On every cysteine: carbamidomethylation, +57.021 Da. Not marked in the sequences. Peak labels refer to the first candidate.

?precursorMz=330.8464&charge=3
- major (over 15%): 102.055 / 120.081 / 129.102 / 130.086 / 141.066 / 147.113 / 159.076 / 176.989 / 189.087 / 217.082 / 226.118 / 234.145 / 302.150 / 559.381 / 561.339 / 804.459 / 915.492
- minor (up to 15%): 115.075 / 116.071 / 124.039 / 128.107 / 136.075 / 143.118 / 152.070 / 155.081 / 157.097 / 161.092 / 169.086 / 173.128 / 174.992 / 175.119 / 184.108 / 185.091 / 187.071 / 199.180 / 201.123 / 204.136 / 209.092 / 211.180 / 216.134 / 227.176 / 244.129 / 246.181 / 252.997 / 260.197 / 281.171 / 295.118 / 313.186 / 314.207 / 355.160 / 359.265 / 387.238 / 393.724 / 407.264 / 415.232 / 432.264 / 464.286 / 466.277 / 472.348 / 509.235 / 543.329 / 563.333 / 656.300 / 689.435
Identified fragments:
y1	147.113
y2	260.197
y3	407.264
y3^2	204.136
y4	464.286
y5	561.339
y5^2	281.171
y6	689.435
y7	804.459
b2	187.071
y1-18	129.102
y1-17	130.086
y7-18^2	393.724
y8-18	915.492
b5-18	509.235
a2	159.076
int(PGF)	302.150
int(PGFL)	415.232
immonium E	102.055
immonium F	120.081
Interpretation: GEDKPGFLK
Estimated confidence: 0.99
PTMs: none; Chemical formula: C45H71N11O14; Theoretical neutral mass: 989.5182 Da; Mass error: -0.8 ppm; Share of listed intensity explained: 57%; Bonds covered: 7 of 8; Stretches of unproven order: G1-E2

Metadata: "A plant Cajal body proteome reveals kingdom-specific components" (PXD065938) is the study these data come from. Sample species: Nicotiana benthamiana. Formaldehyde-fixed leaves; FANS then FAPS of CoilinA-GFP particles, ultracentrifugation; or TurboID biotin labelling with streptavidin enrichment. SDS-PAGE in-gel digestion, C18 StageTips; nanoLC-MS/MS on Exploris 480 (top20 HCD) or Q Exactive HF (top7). Recorded for this sample: material: leaf nuclear fractions and isolated Cajal bodies; extract: fluorescence-activated sorted nuclei and particles, crosslink reversed; method: label-free, Orbitrap Exploris 480, top20 HCD; pooled peak list. Protein cleavage by trypsin. The software merged each recognised isotope cluster into one peak at charge 1.